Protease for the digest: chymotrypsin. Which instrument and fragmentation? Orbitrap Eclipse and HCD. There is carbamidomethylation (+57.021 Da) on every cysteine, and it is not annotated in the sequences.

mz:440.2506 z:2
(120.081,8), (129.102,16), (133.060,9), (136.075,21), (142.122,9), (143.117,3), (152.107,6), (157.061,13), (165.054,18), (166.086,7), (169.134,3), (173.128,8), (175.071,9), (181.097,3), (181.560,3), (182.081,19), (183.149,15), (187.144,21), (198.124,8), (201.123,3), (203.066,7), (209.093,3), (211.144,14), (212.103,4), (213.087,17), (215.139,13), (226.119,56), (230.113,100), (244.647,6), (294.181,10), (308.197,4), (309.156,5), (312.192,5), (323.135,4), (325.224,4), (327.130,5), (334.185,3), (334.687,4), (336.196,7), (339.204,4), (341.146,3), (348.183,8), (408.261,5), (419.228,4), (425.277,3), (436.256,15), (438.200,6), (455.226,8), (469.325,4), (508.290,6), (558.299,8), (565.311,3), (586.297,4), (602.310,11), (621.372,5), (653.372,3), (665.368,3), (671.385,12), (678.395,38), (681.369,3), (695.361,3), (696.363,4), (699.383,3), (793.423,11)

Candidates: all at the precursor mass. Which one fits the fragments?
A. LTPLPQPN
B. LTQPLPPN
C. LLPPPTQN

Candidate A, LTPLPQPN. The b and y ions that match come to 7 for A, 4 for B and 1 for C.

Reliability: confident
Interpreted peaks: 133.060 y1, 187.144 a2, 212.103 y2-H2O, 213.087 y2-NH3, 215.139 b2, 230.113 y2, 294.181 b3-H2O, 308.197 PLP internal, 312.192 b3, 339.204 LPQ internal, 341.146 y3-NH3, 425.277 b4, 436.256 PLPQ internal, 438.200 y4-NH3, 455.226 y4, 665.368 y6